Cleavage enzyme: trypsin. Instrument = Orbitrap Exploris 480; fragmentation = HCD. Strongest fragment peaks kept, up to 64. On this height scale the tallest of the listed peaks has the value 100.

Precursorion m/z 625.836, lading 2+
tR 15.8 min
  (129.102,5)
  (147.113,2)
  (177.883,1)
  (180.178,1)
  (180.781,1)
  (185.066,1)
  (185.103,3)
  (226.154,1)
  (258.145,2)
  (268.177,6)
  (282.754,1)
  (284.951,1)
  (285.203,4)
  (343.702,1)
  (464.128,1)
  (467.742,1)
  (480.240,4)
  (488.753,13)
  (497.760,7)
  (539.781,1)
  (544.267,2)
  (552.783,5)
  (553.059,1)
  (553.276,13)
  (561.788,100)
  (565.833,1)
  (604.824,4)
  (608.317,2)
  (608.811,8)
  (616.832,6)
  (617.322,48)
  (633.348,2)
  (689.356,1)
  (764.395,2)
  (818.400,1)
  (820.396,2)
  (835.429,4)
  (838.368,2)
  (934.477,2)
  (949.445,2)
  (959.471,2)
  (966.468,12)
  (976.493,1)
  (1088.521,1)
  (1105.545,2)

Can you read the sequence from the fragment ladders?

The 2+ precursor at m/z 625.836 corresponds to a neutral mass of 1249.657 Da.

y-ion ladder, read starting at the C-terminus, from H2O plus a proton (19.018):
y1 147.113: +128.095 = K
y? 633.348: +486.235 = an unresolved gap
y? 764.395: +131.047 = M
y? 835.429: +71.034 = A
y? 966.468: +131.039 = M
Gap from the last y ion to MH+: 284.20 = a gap (could be K + R, in either order)

b series | from N-terminus | start H+ (1.007):
b2 285.203: +284.196 = a gap (could be K + R, in either order)
b? 689.356: +404.153 = an unresolved gap
b? 820.396: +131.040 = M
b? 976.493: +156.097 = R
How far from the last b ion to MH+ minus water? 256.16 = a gap (could be K + Q, in either order)

Given the precursor mass, the b ion at 689.356 and the y ion at 633.348 break bonds that are 71.03 apart: A
Given the precursor mass, the b ion at 976.493 and the y ion at 147.113 break bonds that are 128.07 apart: Q

These steps get as far as {284.196}MAMAMRQK, leaving the gaps open.

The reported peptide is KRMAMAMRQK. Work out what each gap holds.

- KR: calculated 284.196, observed 284.196
Whole peptide: calculated 1249.657 Da, measured 1249.657.

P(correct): 99%
Fragment matches: y1-H2O+ (129.102), y1+ (147.113), y2-NH3+ (258.145), b2-NH3+ (268.177), b2+ (285.203), b8-NH3++ (480.240), b8++ (488.753), b9-NH3++ (544.267), b9++ (552.783), y9-NH3++ (553.276), y9++ (561.788), precursor-H2O++ (616.832), precursor-NH3++ (617.322), y5+ (633.348), b6+ (689.356), y6+ (764.395), y7-NH3+ (818.400), b7+ (820.396), y7+ (835.429), y8-NH3+ (949.445), b8-NH3+ (959.471), y8+ (966.468), b8+ (976.493), y9-NH3+ (1105.545)